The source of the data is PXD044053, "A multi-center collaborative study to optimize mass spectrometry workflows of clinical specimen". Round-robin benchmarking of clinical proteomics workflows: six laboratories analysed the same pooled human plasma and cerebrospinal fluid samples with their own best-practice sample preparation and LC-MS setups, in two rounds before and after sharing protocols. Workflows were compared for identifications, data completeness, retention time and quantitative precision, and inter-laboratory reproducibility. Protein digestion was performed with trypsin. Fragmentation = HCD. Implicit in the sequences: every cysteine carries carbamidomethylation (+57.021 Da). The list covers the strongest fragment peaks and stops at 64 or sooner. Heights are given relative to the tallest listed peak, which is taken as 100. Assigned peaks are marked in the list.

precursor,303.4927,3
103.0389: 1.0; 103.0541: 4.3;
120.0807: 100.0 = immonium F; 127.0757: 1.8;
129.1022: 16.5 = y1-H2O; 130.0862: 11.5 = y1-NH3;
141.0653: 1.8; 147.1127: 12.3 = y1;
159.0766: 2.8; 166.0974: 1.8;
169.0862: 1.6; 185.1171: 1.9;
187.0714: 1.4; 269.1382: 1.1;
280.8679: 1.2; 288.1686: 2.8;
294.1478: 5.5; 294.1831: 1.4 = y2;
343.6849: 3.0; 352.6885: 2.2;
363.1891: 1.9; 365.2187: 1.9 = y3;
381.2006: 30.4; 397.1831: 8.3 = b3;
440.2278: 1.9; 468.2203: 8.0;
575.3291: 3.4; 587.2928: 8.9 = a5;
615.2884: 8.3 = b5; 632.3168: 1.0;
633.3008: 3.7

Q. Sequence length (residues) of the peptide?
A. The peptide is 7 residues long.

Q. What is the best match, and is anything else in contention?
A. (pyro)-QERFAFK [95%]

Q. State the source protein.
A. Protein phosphatase 1 regulatory subunit 3B (PPP1R3B, Q86XI6), residues 19 to 25.

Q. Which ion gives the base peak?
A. Ion: immonium F. m/z: 120.0807. Corresponds to the immonium ion of phenylalanine.